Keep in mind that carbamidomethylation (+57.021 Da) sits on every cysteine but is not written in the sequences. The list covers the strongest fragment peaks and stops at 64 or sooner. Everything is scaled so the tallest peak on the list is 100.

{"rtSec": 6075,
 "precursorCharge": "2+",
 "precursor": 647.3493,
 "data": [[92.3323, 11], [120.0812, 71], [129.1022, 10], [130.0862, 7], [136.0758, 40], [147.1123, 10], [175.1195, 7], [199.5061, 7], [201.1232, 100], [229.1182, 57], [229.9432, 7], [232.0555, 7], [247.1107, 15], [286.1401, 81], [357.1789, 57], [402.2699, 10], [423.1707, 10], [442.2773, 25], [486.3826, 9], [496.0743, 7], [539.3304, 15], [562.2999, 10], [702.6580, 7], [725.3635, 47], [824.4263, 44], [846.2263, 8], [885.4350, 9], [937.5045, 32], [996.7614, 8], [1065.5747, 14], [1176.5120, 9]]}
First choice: DLGAIVYCVGVK
Estimated confidence: confident
Modifications: only the fixed ones | Molecular formula: C58H96N14O17S | Calculated mass: 1292.6799 Da | Precursor mass error: +3.2 ppm | Share of listed intensity explained: 70% | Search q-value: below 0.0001 | From protein: Anthrax toxin receptor 1 (Antxr1, Q9CZ52) | Protein positions: 168-179 | Species: Mus musculus | Order not shown by the fragments: D1-L2, V9-V11
Annotated peaks: 129.1022 is y1-H2O | 130.0862 is y1-NH3 | 136.0758 is imm Y | 147.1123 is y1 | 201.1232 is a2 | 229.1182 is b2 | 286.1401 is b3 | 357.1789 is b4 | 402.2699 is y4 | 423.1707 is internal-VYC | 562.2999 is y5 | 725.3635 is y6 | 824.4263 is y7 | 937.5045 is y8 | 1065.5747 is y10

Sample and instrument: Sampled organism(s): Mus musculus. Sample conditions: strain: LLCsr; tumor type: lung cancer; extract: membrane-enriched fraction. Proteolysis: trypsin. The mass spectrometer used was Q Exactive, with HCD as the fragmentation method.